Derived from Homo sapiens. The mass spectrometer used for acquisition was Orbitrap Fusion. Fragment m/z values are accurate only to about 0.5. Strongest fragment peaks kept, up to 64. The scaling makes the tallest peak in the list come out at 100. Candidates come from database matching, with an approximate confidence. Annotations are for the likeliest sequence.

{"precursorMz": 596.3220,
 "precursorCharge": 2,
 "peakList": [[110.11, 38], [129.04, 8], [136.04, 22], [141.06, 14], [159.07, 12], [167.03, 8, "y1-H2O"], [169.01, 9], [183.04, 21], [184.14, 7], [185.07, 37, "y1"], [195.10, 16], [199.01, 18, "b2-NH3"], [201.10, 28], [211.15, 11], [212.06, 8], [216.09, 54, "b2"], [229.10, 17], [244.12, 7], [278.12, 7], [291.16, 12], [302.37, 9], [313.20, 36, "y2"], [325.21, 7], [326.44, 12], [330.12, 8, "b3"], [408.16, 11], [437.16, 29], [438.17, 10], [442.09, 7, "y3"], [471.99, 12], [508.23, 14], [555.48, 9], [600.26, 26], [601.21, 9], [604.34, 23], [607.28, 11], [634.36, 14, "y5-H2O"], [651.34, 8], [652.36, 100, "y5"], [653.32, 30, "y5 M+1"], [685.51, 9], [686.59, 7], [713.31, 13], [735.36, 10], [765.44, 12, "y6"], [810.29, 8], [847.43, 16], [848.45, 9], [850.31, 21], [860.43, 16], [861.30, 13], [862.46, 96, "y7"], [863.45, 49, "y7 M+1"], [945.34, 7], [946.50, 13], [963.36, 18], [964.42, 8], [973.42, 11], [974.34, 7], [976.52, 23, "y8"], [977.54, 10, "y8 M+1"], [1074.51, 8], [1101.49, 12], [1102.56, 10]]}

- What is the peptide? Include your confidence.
  - TNNPLPLEQR[Label:13C(6)15N(4)] (almost certain)